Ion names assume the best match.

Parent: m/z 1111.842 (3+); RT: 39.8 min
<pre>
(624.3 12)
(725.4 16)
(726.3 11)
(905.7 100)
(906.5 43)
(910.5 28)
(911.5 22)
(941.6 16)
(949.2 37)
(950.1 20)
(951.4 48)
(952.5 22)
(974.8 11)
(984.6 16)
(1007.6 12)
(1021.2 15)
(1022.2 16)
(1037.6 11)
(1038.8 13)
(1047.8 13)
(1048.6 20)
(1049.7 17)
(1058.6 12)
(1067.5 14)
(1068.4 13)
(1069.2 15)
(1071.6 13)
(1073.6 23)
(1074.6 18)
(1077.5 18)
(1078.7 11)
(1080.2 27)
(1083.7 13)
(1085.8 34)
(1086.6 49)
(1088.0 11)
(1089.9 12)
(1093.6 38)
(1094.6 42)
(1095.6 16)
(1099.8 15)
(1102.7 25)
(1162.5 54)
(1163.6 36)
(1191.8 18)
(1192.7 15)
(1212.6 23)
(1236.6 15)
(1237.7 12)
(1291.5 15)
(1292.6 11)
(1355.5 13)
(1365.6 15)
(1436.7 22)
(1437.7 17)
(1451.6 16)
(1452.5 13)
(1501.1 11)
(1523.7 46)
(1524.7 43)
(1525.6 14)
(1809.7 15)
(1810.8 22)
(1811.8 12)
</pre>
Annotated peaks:
  624.3 y6
  725.4 y7 +T
  951.4 y9 +PE
  1162.5 y11 +PN
  1291.5 y12 +E
  1451.6 y13 +C(cam)
  1810.8 y16 +PN(deam)F
  905.7 y16++
  949.2 y17++ +S
  1212.6 y21++
  910.5 b8
  1073.6 b9 +Y
  1236.6 b10 +Y
  1365.6 b11 +E
  1436.7 b12 +A
  1523.7 b13 +S
  1022.2 b17++
  1086.6 b18++ +E
  1355.5 b23++
  1501.1 b26++ +GSF
  1077.5 b18-H2O++
  952.5 y9 isotope
  1074.6 b9 isotope
  1163.6 y11 isotope
  1237.7 b10 isotope
  1292.6 y12 isotope
  1437.7 b12 isotope
  1452.5 y13 isotope
  1524.7 b13 isotope
  1811.8 y16 isotope
Likeliest peptide: VPTERDLVYYEASPN(deam)FC(cam)EPNPETGSFGTR
Estimated confidence: 0.20
Close rivals: VPTERDLVYYEASPNFC(cam)EPN(deam)PETGSFGTR (confidence 0.10); VPTERDLVYYEASPNFC(cam)EPNPETGSFGTR picked at isotope +1 (confidence 0.05)

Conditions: The sample: run type: standard; material: synthetic tryptic peptide pool. MS2 spectra: CID, acquired on Orbitrap Fusion ETD. Fragment tolerance: 0.5 m/z. Sample: chemically synthesised peptides.